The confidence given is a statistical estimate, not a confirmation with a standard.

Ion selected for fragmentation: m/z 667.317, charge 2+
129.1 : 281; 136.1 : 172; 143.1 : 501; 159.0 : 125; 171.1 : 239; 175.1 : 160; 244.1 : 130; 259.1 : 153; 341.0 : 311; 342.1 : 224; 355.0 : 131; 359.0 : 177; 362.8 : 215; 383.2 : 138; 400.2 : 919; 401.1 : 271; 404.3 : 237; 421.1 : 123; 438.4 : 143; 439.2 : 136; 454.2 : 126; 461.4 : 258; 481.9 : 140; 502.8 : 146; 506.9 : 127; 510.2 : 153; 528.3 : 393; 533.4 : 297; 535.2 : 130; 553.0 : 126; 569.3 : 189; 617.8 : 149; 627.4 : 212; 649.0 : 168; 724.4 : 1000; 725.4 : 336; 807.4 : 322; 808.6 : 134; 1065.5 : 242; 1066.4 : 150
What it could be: {"AVSGNT(ph)PVQPQR": 0.90, "AVS(ph)GNTPVQPQR": 0.05}
Too few site-determining ions to place the modification firmly.
Modifications: phosphorylation on T6
Chemical formula: C52H89N18O21P
Share of listed intensity explained: 64%
Cleavages seen: 6 of 11
Precursor neutral mass: 1332.619 Da
Residues whose order the peaks leave open: A1-V2, S3-T6, P10-Q11
Peak identities under the best match: 143.1 a2+ | 171.1 b2+ | 175.1 y1+ | 362.8 y6++ | 383.2 y3-NH3+ | 400.2 y3+ | 401.1 y3+ M+1 | 404.3 y7-H3PO4++ | 461.4 y8-H3PO4++ | 510.2 y8++ or y4-H2O+ | 528.3 y4+ | 533.4 y10-H3PO4++ | 627.4 y5+ | 724.4 y6+ | 725.4 y6+ M+1 | 807.4 y7-H3PO4+ | 808.6 y7-H3PO4+ M+1 | 1065.5 y10-H3PO4+ | 1066.4 y10-H3PO4+ M+1

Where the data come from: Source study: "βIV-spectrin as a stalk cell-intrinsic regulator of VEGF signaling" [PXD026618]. Species sampled: Mus musculus. Sample conditions: material: endothelial cells; extract: phosphopeptide enrichment, Fe-NTA. The mass spectrometer used for acquisition was Orbitrap Fusion Lumos. Fragment tolerance: 0.5 m/z.